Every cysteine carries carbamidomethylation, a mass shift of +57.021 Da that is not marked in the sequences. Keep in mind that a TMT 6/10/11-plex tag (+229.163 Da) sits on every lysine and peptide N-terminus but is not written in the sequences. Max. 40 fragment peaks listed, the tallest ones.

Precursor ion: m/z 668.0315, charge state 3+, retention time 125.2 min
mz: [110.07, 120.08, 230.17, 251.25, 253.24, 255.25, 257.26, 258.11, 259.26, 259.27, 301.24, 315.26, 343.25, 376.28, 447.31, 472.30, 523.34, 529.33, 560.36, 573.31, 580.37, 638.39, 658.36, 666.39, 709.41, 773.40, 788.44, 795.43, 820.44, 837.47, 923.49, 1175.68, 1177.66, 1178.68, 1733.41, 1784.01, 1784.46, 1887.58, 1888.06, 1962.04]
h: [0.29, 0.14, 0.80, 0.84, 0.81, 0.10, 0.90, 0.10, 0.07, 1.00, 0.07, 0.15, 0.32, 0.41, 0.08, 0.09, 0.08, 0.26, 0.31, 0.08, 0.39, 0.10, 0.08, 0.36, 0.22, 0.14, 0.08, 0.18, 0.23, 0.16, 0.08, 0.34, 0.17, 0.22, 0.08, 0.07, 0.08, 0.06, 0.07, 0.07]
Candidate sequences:
1. IWHEQELQEGFK (very strong)
Precursor error: +0.1 ppm | Matched intensity: 41% | Cleavages seen: 10 of 11 | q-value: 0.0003 | Taxon: Mytilus galloprovincialis | Observed mass: 2001.073 Da | Stretches of unproven order: E6-L7
Assignments: 110.07 -> imm(H), 120.08 -> imm(F), 230.17 -> whole tag, 315.26 -> a1, 343.25 -> b1, 376.28 -> y1, 523.34 -> y2, 529.33 -> b2, 580.37 -> y3, 638.39 -> a3, 666.39 -> b3, 709.41 -> y4, 795.43 -> b4, 820.44 -> y5-NH3, 837.47 -> y5, 923.49 -> b5

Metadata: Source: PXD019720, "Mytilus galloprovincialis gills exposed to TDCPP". Material from Mytilus galloprovincialis was analysed. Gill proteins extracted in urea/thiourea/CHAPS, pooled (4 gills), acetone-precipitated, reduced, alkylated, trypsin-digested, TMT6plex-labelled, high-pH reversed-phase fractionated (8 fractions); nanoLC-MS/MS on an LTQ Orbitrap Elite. Experimental condition: run type: fraction series; material: gills; mixed conditions: control, solvent control (acetone) and TDCPP 10 µg/L at 7 and 28 days; extract: high pH reversed-phase peptide fraction; fraction: fraction 4. The proteins underwent trypsin digestion. Data were collected on LTQ Orbitrap Elite.